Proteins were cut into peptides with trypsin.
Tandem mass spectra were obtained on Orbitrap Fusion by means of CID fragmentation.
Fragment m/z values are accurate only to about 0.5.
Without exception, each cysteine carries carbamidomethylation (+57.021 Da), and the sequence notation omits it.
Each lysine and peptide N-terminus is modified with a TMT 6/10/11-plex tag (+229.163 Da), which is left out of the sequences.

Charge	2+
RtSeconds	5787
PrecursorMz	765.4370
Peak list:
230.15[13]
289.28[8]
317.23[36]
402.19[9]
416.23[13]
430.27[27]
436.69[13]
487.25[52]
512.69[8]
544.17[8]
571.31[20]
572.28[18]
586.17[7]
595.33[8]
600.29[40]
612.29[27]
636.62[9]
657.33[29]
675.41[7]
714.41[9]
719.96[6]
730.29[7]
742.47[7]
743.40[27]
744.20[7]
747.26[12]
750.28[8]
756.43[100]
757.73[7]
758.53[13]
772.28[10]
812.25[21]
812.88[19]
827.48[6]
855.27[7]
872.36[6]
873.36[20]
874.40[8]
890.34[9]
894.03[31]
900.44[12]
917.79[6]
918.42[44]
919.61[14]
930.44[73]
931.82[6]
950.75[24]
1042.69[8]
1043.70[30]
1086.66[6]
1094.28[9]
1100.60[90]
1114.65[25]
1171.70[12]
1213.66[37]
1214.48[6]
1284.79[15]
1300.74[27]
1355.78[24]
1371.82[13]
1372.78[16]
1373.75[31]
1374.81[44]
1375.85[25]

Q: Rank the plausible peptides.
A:
- SLGLGTCPVGLAR 0.99

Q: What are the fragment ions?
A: 416.23: y4 | 612.29: y6 | 772.28: y7 | 873.36: y8 | 930.44: y9 | 1043.70: y10 | 1100.60: y11 | 1213.66: y12 | 317.23: b1 | 430.27: b2 | 487.25: b3 | 600.29: b4 | 657.33: b5 | 758.53: b6 | 918.42: b7 | 1114.65: b9 | 1171.70: b10 | 1284.79: b11 | 1355.78: b12 | 595.33: y6-NH3 | 900.44: b7-H2O | 289.28: a1 | 402.19: a2 | 1086.66: a9 | 756.43: p-H2O(2+) | 874.40: y8 iso1 | 919.61: b7 iso1 | 1214.48: y12 iso1

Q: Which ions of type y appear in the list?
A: y4, y6, y7, y8, y9, y10, y11 and y12.

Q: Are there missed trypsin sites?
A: Missed cleavages: none.

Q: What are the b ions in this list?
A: b1, b2, b3, b4, b5, b6, b7, b9, b10, b11 and b12.

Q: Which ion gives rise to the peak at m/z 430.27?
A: That peak, m/z 430.27, is b2: the first 2 residues (SL), charge 1+.